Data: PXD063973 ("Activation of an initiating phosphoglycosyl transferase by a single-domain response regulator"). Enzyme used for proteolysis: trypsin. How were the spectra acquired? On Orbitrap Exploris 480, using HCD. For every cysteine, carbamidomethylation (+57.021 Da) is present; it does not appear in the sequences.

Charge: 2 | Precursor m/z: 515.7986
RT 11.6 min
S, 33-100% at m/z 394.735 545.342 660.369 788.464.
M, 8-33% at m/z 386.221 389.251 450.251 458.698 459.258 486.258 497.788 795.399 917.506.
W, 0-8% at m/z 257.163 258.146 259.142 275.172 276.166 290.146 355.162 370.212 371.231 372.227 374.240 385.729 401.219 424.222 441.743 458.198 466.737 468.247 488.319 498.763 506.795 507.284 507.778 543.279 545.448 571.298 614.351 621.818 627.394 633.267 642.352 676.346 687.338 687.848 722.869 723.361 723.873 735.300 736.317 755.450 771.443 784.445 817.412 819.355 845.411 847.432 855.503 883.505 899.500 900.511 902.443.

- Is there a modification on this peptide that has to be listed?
  Modifications to report: none.

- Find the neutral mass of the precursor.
  1029.583 Da, from (m/z − 1.00728) × 2.

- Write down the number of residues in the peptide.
  A total of 9 residues.

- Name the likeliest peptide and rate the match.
  * LEKDGVLTR | 99%

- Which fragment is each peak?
    258.15 int. EK
  259.14 y2-NH3
  276.17 y2
  371.23 b3
  372.23 y3-NH3
  385.73 y7-H2O²⁺
  386.22 y7-NH3²⁺
  389.25 y3
  394.74 y7²⁺
  450.25 y8-H2O²⁺
  459.26 y8²⁺
  468.25 b4-H2O
  486.26 b4
  488.32 y4
  506.80 p-H2O²⁺
  507.28 p-NH3²⁺
  543.28 b5
  545.34 y5
  614.35 a6
  642.35 b6
  660.37 y6
  771.44 y7-NH3
  788.46 y7
  899.50 y8-H2O
  900.51 y8-H2O 13C
  917.51 y8

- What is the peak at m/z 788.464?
  At m/z 788.464 the ion is y7, which denotes the last 7 residues (KDGVLTR), charge 1+.

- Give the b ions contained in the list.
  b3, b4, b5 and b6.

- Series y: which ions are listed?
  y2, y3, y4, y5, y6, y7 and y8.

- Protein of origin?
  2-oxoisovalerate dehydrogenase subunit alpha (MXAN_4564, Q1D3P1), residues 287 to 295.